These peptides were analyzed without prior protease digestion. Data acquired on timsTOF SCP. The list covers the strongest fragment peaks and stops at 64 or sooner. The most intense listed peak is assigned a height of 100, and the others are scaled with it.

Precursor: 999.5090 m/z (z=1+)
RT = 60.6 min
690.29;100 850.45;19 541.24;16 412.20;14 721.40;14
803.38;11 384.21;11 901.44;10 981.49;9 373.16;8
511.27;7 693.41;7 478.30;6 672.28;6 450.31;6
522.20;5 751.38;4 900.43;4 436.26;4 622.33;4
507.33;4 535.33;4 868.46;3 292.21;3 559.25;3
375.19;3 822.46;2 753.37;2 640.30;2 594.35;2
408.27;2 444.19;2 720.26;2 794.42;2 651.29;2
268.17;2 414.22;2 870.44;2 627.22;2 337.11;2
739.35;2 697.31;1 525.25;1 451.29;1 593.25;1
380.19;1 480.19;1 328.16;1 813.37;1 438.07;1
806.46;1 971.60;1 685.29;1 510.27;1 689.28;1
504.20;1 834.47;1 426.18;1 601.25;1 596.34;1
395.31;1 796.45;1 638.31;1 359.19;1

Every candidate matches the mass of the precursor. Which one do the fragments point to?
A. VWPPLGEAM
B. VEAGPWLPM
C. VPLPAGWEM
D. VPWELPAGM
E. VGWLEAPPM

The answer is VPLPAGWEM, option C. Looking at matched b and y ions, we get 2 for A, 4 for B, 8 for C, 3 for D and 3 for E.

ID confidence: 99%
Peak annotations:
412.20 int. PAGW
436.26 int. PLPAG
444.19 int. AGWE
450.31 a5
478.30 b5
504.20 y4-H2O
507.33 a6
522.20 y4
535.33 b6
541.24 int. PAGWE
622.33 int. PLPAGW
672.28 y6-H2O
690.29 y6
693.41 a7
721.40 b7
803.38 y7
822.46 a8
850.45 b8
900.43 y8
981.49 precursor-H2O